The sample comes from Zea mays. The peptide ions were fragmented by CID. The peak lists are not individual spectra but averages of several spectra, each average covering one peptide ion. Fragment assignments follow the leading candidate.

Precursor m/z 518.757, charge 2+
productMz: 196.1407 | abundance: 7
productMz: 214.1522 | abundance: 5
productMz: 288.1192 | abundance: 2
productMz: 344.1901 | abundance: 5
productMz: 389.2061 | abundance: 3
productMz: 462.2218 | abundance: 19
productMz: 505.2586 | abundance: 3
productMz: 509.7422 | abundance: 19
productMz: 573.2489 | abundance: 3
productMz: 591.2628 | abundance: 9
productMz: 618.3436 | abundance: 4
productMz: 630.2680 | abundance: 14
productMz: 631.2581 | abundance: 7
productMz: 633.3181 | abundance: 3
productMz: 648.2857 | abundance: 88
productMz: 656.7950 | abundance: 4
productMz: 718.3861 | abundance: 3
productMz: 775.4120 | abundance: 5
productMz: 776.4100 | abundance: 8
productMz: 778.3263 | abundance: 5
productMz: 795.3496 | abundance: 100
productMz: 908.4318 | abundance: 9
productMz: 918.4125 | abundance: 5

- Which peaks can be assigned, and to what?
  462.2218 y4
591.2628 y5
648.2857 y6
795.3496 y7
908.4318 y8
573.2489 y5-H2O
630.2680 y6-H2O
631.2581 y6-NH3
778.3263 y7-NH3
214.1522 a2
509.7422 prec-H2O++
288.1192 internal SEA

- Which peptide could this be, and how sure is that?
  QLFGESEAR - 99%

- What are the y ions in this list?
  y4, y5, y6, y7 and y8.

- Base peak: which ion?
  Peak m/z 795.3496 -> y7: the last 7 residues (FGESEAR), charge 1+.

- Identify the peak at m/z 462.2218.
  It is y4 at m/z 462.2218: the last 4 residues (SEAR), charge 1+.